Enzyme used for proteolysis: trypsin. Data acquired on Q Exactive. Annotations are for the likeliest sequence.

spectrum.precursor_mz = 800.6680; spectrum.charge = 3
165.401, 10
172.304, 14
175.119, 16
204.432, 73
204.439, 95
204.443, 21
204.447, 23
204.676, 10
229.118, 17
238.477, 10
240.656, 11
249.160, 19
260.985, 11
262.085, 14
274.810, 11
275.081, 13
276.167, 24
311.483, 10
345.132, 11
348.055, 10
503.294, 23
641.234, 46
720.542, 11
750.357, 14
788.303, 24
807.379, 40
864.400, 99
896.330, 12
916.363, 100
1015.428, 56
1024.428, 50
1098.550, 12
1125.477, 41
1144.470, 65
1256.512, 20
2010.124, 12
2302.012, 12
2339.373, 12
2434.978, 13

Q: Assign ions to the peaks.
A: 175.119 y1+ | 229.118 VE internal | 262.085 TC(cam) internal | 275.081 C(cam)GG internal | 276.167 y2+ | 503.294 y5+ | 641.234 b5+ | 750.357 y7+ | 788.303 b6+ | 807.379 y8+ | 864.400 y9+ | 916.363 b7+ | 1015.428 b8+ | 1024.428 y10+ | 1125.477 y11+ | 1144.470 b9+ | 1256.512 y12+

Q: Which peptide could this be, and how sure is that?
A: (ac)-ATC(cam)HEFQVEMTC(cam)GGC(cam)SGAVTR (very strong, 99%)

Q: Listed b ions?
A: b5, b6, b7, b8 and b9.

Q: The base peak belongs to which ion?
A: The ion at m/z 916.363 is b7+, corresponding to the first 7 residues (ATCHEFQ), charge 1+.